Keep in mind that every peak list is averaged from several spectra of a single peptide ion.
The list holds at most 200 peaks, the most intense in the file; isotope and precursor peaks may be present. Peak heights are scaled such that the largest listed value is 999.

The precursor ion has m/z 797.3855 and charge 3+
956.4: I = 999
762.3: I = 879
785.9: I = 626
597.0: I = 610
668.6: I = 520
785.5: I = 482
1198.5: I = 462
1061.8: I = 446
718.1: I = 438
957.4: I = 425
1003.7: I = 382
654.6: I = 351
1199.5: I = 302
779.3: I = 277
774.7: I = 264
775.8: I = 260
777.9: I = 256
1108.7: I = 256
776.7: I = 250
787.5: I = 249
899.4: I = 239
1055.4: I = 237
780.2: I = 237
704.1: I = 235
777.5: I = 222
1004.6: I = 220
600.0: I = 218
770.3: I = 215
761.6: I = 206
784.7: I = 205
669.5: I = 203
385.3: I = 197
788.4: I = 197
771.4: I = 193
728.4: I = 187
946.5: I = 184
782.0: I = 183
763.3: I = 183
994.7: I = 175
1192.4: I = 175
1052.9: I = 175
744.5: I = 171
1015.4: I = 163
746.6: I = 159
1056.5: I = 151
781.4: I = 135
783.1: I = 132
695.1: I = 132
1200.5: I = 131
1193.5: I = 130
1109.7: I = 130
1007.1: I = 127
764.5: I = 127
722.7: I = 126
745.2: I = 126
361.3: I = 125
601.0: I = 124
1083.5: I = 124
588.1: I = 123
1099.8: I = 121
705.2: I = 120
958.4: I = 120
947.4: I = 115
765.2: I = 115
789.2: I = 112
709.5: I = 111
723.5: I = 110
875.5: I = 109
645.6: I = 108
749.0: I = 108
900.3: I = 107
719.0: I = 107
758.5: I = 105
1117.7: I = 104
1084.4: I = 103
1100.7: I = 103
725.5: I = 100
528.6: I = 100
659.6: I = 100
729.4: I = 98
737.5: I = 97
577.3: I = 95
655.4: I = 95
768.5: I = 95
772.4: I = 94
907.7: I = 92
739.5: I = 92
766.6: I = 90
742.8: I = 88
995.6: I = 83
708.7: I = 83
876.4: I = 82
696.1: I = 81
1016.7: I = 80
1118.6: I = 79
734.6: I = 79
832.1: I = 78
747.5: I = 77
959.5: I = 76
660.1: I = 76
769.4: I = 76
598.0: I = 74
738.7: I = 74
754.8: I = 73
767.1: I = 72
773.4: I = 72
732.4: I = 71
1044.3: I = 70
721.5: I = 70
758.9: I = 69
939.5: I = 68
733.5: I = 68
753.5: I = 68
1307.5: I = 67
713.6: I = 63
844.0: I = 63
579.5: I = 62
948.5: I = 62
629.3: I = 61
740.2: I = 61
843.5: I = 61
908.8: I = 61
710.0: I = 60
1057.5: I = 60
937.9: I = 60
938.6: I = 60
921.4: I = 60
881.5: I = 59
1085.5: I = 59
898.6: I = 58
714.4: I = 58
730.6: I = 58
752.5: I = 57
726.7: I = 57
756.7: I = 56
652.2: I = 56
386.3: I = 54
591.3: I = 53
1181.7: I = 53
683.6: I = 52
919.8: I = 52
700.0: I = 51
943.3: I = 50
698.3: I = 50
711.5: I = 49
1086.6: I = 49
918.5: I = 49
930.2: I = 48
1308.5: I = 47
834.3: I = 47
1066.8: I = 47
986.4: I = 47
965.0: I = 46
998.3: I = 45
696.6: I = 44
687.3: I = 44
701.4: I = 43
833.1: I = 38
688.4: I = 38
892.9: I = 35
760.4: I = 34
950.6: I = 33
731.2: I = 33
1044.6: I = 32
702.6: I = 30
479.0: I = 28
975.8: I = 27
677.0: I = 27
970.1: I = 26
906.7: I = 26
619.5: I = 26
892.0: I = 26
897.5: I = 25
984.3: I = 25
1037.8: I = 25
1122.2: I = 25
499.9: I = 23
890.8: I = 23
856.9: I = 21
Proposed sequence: RLDMLVFAHDHVGHGQSEGER, confident
PTMs: none; Elemental formula: C101H156N34O32S; Calculated mass: 2389.1346 Da; Protein match: Monoglyceride lipase (Mgll, Q8R431); Residues: 67-87
Peak annotations: 361.3 (y_3) | 577.3 (y_5) | 597.0 (y_11^2) | 600.0 (b_10^2) | 629.3 (b_5) | 654.6 (y_12^2) | 668.6 (b_11^2) | 687.3 (y_6-H2O) | 718.1 (b_12^2) | 722.7 (y_13^2) | 728.4 (b_6) | 729.4 (b_6 13C) | 746.6 (b_13^2) | 758.5 (y_14^2) | 762.3 (y_7) | 763.3 (y_7 13C) | 875.5 (b_7) | 899.4 (y_8) | 900.3 (y_8 13C) | 907.7 (b_16^2) | 937.9 (y_17^2) | 946.5 (b_8) | 947.4 (b_8 13C) | 956.4 (y_9) | 957.4 (y_9 13C) | 1003.7 (y_18^2) | 1015.4 (b_18^2) | 1055.4 (y_10) | 1056.5 (y_10 13C) | 1083.5 (b_9) | 1084.4 (b_9 13C) | 1108.7 (b_20^2 or y_20-H2O^2) | 1117.7 (y_20^2) | 1198.5 (b_10) | 1199.5 (b_10 13C) | 1307.5 (y_12) | 1308.5 (y_12 13C)

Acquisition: Sample: Rattus norvegicus. Fragmentation used: CID. Expect fragment mass errors of up to 0.5 m/z.